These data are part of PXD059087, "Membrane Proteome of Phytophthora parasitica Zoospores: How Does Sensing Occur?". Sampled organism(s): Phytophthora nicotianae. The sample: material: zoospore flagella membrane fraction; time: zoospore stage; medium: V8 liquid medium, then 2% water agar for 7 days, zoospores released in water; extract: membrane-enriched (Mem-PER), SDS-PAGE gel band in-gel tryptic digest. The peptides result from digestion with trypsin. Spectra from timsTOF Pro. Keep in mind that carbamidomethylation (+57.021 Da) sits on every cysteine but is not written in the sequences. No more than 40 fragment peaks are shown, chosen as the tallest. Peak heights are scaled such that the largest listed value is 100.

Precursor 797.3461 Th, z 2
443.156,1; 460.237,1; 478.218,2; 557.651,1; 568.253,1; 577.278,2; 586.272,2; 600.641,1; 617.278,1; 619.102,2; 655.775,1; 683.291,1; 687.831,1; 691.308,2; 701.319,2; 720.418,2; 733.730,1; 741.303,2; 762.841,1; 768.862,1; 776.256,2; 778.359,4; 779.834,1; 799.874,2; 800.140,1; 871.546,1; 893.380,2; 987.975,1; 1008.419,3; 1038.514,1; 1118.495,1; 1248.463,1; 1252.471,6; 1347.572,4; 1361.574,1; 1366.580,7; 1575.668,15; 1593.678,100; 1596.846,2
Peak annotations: 478.218: y4, 577.278: y5, 778.359: y7, 893.380: y8, 1008.419: y9, 1252.471: y11, 683.291: y12++, 586.272: b5, 1347.572: y12-H2O, 568.253: b5-H2O, 1593.678: p
Assignment: LDLDEDDSNVDESK
Confidence: 90%
Precursor error: +5.5 ppm
Bond coverage: 7 of 13
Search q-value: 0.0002
Measured neutral mass: 1592.678 Da
Termini: one end was not made by the enzyme
Stretches of unproven order: L1-D2, D4-E5, S8-N9, D11-K14